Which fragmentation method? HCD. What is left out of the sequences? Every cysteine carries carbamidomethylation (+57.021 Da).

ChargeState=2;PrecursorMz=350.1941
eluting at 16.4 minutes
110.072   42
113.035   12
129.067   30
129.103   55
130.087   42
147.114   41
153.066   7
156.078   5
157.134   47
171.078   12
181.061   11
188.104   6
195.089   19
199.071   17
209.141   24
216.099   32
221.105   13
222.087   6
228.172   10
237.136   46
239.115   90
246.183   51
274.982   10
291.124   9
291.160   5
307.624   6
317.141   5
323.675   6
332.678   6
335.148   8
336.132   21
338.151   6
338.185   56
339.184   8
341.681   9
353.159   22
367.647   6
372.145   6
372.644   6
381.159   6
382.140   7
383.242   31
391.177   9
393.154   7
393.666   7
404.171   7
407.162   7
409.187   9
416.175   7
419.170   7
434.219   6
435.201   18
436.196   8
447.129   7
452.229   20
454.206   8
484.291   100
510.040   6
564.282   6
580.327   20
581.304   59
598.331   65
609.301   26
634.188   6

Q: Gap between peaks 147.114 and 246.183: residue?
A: Measured gap 99.069 versus residue mass 99.068: a match to valine (V).

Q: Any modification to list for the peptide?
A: None.

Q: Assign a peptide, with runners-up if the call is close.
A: TNTHVK, high, 99%

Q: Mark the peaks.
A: y4 at 484.291 | internal TH at 239.115 | y5 at 598.331 | y5-NH3 at 581.304 | internal THV at 338.185 | y1-H2O at 129.103 | y2 at 246.183 | internal HV at 237.136 | y1-NH3 at 130.087 | imm. H at 110.072 | y1 at 147.114 | b2 at 216.099 | y3 at 383.242 | internal HV-CO at 209.141 | internal NTH at 353.159 | y5-H2O at 580.327 | internal NTHV at 452.229 | b2-NH3 at 199.071 | internal TH-H2O at 221.105 | y2-H2O at 228.172 | precursor-NH3^2+ at 341.681 | b4-H2O at 436.196 | b4 at 454.206 | internal NTH-H2O at 335.148 | a2 at 188.104 | y5-NH3^2+ at 291.160